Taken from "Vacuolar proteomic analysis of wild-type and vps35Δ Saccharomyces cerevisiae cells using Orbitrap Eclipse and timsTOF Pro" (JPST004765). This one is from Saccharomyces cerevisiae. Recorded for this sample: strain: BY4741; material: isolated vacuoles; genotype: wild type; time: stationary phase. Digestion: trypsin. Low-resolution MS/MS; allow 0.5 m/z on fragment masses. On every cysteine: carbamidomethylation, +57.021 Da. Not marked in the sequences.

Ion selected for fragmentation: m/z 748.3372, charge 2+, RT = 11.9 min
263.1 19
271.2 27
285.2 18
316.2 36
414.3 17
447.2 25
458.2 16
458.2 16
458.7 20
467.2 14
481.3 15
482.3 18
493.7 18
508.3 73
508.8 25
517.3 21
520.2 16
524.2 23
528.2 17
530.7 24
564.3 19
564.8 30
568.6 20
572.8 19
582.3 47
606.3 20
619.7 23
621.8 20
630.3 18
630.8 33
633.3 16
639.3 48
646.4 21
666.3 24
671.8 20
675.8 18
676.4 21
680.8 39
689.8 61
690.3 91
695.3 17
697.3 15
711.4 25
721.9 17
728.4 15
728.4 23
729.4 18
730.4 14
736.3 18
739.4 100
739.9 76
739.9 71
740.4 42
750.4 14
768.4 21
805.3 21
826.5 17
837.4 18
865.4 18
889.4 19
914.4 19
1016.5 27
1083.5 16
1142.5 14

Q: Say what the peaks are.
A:
481.3 → y4
582.3 → y5 +T
711.4 → y6 +E
768.4 → y7 +G
285.2 → b2 +RQ
414.3 → b3 +E
728.4 → b6 +QGE
914.4 → b8 +GE
508.3 → b9²⁺ +T
639.3 → b11²⁺ +FD
689.8 → b12²⁺ +T
564.3 → y5-H2O
750.4 → y7-H2O
524.2 → b4-H2O
739.4 → prec-H2O²⁺

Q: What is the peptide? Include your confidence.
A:
1. RQEQGEGETFDTV: firm, 99%

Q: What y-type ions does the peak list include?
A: y4, y5, y6 and y7.

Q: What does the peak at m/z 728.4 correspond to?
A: m/z 728.4 corresponds to b6, i.e. the first 6 residues (RQEQGE), charge 1+.

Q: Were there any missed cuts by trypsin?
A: 1 altogether: after R1.